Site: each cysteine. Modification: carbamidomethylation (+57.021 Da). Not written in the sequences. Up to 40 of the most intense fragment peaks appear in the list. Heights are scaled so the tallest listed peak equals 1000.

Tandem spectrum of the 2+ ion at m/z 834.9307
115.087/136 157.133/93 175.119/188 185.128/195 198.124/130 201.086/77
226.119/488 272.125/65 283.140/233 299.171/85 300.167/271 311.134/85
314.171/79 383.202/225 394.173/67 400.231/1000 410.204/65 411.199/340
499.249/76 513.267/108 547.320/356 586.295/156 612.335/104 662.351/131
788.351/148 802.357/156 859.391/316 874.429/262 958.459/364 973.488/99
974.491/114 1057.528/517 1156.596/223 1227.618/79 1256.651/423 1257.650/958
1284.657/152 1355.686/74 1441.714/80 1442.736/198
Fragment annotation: [(175.119, "y1 +R"), (400.231, "y3 +PQ"), (586.295, "y5 +AD"), (788.351, "y7 +SD"), (859.391, "y8 +A"), (958.459, "y9 +V"), (1057.528, "y10 +V"), (1156.596, "y11 +V"), (1284.657, "y13 +GA"), (1355.686, "y14 +A"), (185.128, "b2 +LA"), (314.171, "b3 +E"), (513.267, "b6 +AGA"), (612.335, "b7 +V"), (383.202, "y3-NH3"), (157.133, "a2"), (198.124, "int. PQ-CO"), (201.086, "int. AE"), (226.119, "int. PQ"), (272.125, "int. AEA"), (299.171, "int. AGAV")]
Proposed peptide: LAEAGAVVVASDADPQR - 99%
Mods: none; Elemental formula: C70H117N21O26; Calculated monoisotopic mass: 1667.8479 Da; Precursor error: -0.6 ppm; Cleavages seen: 11 of 16; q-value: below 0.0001; Precursor neutral mass: 1667.847 Da; Stretches of unproven order: L1-A2, G5-A6, S11-D12, A13-D14, P15-Q16

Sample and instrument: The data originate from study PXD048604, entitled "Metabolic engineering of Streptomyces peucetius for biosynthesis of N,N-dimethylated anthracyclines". The sample was taken from Streptomyces peucetius subsp. caesius. The digestion used trypsin. Spectra were acquired by HCD fragmentation; the instrument was Q Exactive HF.